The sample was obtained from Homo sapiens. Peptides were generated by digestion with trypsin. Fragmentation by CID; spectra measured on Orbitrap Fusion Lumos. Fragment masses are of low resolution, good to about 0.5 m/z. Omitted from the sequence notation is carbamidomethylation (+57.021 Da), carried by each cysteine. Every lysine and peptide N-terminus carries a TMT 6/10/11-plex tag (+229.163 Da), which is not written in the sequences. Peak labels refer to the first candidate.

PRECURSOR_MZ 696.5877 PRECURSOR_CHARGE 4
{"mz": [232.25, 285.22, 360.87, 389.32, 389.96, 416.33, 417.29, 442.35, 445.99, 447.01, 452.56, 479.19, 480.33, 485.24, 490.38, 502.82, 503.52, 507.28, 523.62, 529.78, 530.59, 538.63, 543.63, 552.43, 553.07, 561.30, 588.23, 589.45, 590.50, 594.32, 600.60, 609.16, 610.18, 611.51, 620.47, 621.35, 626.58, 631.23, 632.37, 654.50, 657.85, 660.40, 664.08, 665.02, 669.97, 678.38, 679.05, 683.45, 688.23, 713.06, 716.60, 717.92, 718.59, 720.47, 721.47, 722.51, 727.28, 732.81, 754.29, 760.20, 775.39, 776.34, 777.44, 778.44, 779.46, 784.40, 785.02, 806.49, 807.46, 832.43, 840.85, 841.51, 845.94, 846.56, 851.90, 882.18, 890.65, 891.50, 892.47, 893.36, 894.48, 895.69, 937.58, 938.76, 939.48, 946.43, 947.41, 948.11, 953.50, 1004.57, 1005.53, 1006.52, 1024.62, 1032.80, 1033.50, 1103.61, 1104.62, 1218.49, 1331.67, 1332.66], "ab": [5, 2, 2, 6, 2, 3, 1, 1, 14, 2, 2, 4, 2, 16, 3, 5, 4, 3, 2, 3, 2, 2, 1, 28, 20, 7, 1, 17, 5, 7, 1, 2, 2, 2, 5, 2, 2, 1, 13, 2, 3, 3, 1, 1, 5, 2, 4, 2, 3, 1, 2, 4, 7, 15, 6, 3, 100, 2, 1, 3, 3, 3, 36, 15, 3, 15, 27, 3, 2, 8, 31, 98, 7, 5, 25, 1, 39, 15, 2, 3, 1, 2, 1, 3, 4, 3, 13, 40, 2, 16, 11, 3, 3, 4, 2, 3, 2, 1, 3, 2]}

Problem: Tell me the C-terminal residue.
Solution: R = arginine.

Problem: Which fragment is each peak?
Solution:
y2 232.25
y4 507.28
y5 620.47
y6 806.49
y11²⁺ 678.38
y12²⁺ 727.28
y12³⁺ 485.24
y13²⁺ 784.40
y14²⁺ 840.85
y16²⁺ 947.41
y16³⁺ 632.37
y18²⁺ 1032.80
b2 490.38
b3 589.45
b4 720.47
b5 777.44
b6²⁺ 445.99
b7 1004.57
b8 1103.61
b8²⁺ 552.43
b20³⁺ 851.90
y15²⁺ or b6 890.65
b3 M+1 590.50
y5 M+1 621.35
b4 M+1 721.47
b5 M+1 778.44
y6 M+1 807.46
b7 M+1 1005.53
b8 M+1 1104.62

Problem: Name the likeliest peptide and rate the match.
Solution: EMVMGLNVLDPHTSHSWLCDGR (confident, 99%)

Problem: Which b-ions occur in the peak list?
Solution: b2, b3, b4, b5, b6, b7, b8 and b20.